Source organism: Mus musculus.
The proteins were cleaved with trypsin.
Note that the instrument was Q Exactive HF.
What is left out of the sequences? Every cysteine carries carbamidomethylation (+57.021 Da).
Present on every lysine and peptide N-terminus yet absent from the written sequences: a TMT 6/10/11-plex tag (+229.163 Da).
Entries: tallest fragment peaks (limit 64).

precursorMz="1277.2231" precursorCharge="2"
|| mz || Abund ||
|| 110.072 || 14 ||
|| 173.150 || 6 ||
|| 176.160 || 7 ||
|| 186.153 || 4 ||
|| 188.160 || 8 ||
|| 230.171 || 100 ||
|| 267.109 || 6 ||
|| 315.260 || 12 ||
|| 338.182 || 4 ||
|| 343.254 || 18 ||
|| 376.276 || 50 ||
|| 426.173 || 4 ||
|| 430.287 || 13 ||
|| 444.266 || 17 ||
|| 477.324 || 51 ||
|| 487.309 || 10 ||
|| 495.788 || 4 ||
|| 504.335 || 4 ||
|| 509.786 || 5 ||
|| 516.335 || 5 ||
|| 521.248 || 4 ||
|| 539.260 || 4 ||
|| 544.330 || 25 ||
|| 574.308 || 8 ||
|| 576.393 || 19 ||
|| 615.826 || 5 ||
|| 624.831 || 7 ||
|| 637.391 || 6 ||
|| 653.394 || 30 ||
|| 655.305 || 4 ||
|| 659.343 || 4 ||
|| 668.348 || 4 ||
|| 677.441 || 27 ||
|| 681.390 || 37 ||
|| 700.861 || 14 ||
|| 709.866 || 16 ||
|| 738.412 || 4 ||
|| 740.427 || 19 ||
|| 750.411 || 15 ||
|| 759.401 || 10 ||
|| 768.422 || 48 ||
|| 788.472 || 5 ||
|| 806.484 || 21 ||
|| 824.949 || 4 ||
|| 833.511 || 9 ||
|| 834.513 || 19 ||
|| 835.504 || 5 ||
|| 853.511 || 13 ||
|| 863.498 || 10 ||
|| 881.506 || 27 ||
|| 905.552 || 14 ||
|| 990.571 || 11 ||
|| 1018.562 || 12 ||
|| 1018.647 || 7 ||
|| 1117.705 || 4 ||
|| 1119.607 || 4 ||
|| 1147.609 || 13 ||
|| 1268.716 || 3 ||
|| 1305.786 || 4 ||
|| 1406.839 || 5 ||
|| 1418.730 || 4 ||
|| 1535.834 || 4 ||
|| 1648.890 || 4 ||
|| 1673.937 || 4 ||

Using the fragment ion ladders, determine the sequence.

The precursor ion (m/z 1277.2231, charge 2+) has a neutral mass of 2552.432 Da.

y ions, from the C-terminus, starting at water plus a proton (19.018):
y1 376.276: +357.258 = K(+229.16)
y2 477.324: +101.048 = T
y3 576.393: +99.069 = V
y4 677.441: +101.048 = T
y5 806.484: +129.043 = E
y6 905.552: +99.068 = V
y8 1117.705: +212.153 = a gap consistent with L/I + V
y10 1305.786: +188.081 = a gap consistent with G + M, or S + T
y11 1406.839: +101.053 = T
MH+ exceeds the last y ion by 1146.60, corresponding to a stretch that the mass alone does not identify

b ladder as read from the N-terminus, with a proton (1.007) as the base:
b1 343.254: +342.247 = L/I with the terminal +229.16
b2 430.287: +87.033 = S
b3 487.309: +57.022 = G
b4 544.330: +57.021 = G
b5 681.390: +137.060 = H
b6 768.422: +87.032 = S
b7 881.506: +113.084 = L/I
b8 1018.562: +137.056 = H
b9 1147.609: +129.047 = E
b? 1648.890: +501.281 = a stretch that the mass alone does not identify

Combined: LSGGHSLHET[gap 188.081][gap 212.153]VETVTK. These steps give only the mass of each gap. L is written for L/I.

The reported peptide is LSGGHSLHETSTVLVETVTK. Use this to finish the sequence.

Gap 188.081 -> ST (188.080)
Gap 212.153 -> VL (212.152)
Its calculated mass is 2552.422 Da, and the precursor gives 2552.432.

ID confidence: 0.99
Interpreted peaks: 376.276 y1; 477.324 y2; 576.393 y3; 677.441 y4; 806.484 y5; 905.552 y6; 1117.705 y8; 1305.786 y10; 653.394 y10 2+; 1406.839 y11; 343.254 b1; 430.287 b2; 487.309 b3; 544.330 b4; 681.390 b5; 768.422 b6; 881.506 b7; 1018.562 b8; 1147.609 b9; 624.831 b10 2+; 668.348 b11 2+; 1648.890 b14; 824.949 b14 2+; 788.472 y5-H2O; 750.411 b6-H2O; 863.498 b7-H2O; 615.826 b10-H2O 2+; 659.343 b11-H2O 2+; 1418.730 b12-H2O; 709.866 b12-H2O 2+; 759.401 b13-H2O 2+; 315.260 a1; 516.335 a4; 740.427 a6; 853.511 a7; 990.571 a8; 1119.607 a9; 1268.716 prec-NH3 2+; 267.109 internal-HE; 338.182 internal-HSL; 110.072 H immonium; 230.171 cleaved tag